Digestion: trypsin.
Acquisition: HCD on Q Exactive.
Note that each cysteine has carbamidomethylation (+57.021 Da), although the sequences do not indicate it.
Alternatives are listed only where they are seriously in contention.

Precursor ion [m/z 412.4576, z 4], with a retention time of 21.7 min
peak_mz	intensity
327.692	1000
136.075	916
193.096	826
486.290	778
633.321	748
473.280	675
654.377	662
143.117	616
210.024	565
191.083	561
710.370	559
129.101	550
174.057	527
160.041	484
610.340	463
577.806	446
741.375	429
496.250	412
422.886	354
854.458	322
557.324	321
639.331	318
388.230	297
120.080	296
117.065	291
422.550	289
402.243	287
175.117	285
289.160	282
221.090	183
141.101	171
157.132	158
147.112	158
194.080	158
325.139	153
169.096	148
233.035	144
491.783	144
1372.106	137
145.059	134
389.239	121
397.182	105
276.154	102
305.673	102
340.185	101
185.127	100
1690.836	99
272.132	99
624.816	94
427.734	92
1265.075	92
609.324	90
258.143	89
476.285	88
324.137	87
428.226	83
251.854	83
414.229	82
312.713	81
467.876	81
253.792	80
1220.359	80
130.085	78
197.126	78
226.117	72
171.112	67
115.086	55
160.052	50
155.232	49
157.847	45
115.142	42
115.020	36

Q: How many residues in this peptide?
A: 15 residues long.

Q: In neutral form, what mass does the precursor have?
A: In daltons, 1645.801, from (m/z − 1.00728) × 4.

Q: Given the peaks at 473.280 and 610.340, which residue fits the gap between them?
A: Gap 137.060: histidine (H), residue mass 137.059.

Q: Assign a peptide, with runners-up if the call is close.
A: GSGYQGDKIMHAINR (confidence 99%)

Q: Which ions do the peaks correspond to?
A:
136.075: imm(Y)
633.321: y11-17^2+
473.280: y4
610.340: y5
577.806: y10^2+
741.375: y6
854.458: y7
117.065: a2
402.243: y3
175.117: y1
289.160: y2
491.783: y8^2+
145.059: b2
397.182: b8^2+
305.673: y5^2+
272.132: y2-17
427.734: y7^2+
428.226: y11^3+
414.229: internal GDKI